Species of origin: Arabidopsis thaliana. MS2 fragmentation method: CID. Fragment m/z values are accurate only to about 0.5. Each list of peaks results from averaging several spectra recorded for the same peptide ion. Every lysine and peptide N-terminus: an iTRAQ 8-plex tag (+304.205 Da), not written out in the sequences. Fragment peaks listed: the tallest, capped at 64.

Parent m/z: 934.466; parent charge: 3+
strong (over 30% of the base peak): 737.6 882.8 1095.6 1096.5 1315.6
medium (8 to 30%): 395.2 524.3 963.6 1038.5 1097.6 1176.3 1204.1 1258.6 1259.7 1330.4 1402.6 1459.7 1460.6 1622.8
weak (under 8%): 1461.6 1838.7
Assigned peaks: b1 (737.6), y10 (1095.6), y10 iso1 (1096.5), b11++ (882.8), y12 (1315.6), y9 (1038.5), y3 (395.2), y14 (1459.7), b17++ (1204.1), y11 (1258.6), y4 (524.3), y14 iso1 (1460.6), y15 (1622.8), y13 (1402.6), y11 iso1 (1259.7), b3 (963.6), y17 (1838.7)
Interpretation: KPESEYGSGYGGQTEVEYGR 0.99
Modified residues: only the fixed ones
Formula: C108[13C]14H185N31[15N]2O42
Intensity explained: 91%
Bond coverage: 11 of 19
Source protein: Uncharacterized protein At5g39570 (At5g39570, Q9FKA5)
Location: 119-138
Residues whose order the peaks leave open: P2-E3, S4-E5, G12-V16, Y18-R20